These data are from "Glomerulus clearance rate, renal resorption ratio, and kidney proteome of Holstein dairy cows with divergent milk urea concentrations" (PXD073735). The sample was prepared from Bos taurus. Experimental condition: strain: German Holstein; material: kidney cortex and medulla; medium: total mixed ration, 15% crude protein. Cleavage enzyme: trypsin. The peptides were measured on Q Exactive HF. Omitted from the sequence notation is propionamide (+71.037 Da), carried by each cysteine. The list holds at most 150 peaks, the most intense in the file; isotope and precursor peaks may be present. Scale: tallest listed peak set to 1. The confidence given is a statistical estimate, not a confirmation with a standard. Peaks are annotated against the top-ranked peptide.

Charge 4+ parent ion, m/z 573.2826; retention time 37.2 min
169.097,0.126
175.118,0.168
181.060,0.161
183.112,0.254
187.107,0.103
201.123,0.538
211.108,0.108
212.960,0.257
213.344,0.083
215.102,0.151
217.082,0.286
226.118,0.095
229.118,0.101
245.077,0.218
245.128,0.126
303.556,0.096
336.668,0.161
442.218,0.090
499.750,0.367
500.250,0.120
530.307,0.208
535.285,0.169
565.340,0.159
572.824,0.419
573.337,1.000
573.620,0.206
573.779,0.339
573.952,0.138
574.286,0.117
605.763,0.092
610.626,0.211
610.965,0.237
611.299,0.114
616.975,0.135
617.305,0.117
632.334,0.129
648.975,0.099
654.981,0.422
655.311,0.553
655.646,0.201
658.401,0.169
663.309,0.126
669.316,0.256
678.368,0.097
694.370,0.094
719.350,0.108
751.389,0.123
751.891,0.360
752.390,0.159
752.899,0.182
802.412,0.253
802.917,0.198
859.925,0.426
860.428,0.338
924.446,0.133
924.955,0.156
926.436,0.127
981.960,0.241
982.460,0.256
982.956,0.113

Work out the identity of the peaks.
175.12 -> y1, 187.11 -> int VD-CO, 201.12 -> a2, 211.11 -> b2-H2O, 215.10 -> int VD, 217.08 -> int DT, 229.12 -> b2, 245.08 -> int DE, 530.31 -> y4, 535.29 -> y13+++, 565.34 -> y9++, 654.98 -> y16+++, 655.31 -> y16+++ isotope, 655.65 -> y16+++ 2nd isotope, 658.40 -> y5, 694.37 -> y11++, 751.89 -> y12++, 752.39 -> y12++ isotope, 802.41 -> y13++, 802.92 -> y13++ isotope, 859.93 -> y14++, 860.43 -> y14++ isotope, 924.45 -> y15++, 924.96 -> y15++ isotope, 981.96 -> y16++, 982.46 -> y16++ isotope, 982.96 -> y16++ 2nd isotope

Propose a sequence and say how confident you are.
EVVDEDTDEEKETLKNQLR (prob. 99%)

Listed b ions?
b2.